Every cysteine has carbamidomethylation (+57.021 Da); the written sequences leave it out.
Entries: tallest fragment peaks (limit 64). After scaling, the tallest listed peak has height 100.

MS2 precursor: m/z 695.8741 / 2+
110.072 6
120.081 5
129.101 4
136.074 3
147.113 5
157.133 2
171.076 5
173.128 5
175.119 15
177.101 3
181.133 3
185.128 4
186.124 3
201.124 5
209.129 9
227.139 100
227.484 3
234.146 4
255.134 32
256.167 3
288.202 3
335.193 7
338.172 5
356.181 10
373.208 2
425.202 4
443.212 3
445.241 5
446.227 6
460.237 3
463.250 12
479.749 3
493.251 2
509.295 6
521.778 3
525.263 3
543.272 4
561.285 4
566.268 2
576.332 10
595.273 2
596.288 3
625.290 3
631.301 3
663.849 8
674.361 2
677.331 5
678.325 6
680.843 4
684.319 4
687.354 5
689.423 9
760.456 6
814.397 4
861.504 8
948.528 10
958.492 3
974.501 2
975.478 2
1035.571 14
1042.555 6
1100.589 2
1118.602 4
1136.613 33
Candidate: [Delta:H(2)C(2)]-EVTSSTALIQTSK
Match confidence: probable
Could also be: none
PTMs: an acetaldehyde adduct on the N-terminus | Calculated mass: 1389.7351 Da | Error: -1.1 ppm | Cleavages seen: 11 of 12 | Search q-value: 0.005 | From protein: IF rod domain-containing protein (KRT13, A0A3Q1LJB2) | Location: 302-314
Explained peaks:
ion	m/z
y(1)-H2O	129.101
y(1)	147.113
int. AL-CO	157.133
int. VT-CO	173.128
int. AL	185.128
int. VT	201.124
a(2)	227.139
y(2)	234.146
b(2)	255.134
y(3)	335.193
b(3)-H2O	338.172
b(3)	356.181
int. STAL	373.208
b(4)-H2O	425.202
b(4)	443.212
y(4)-H2O	445.241
y(4)-NH3	446.227
y(4)	463.250
y(5)	576.332
b(6)	631.301
b(7)-H2O	684.319
parent-NH3++	687.354
y(6)	689.423
y(7)	760.456
y(8)	861.504
y(9)	948.528
y(10)	1035.571
y(11)-H2O	1118.602
y(11)	1136.613

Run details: Sample from Bos taurus. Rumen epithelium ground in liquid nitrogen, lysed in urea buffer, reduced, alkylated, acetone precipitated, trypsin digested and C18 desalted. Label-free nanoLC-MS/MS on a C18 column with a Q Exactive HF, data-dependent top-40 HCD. Sample conditions: strain: Holstein; material: rumen epithelium. Digestion enzyme: trypsin. The spectra come from Q Exactive HF, and fragmentation was by HCD.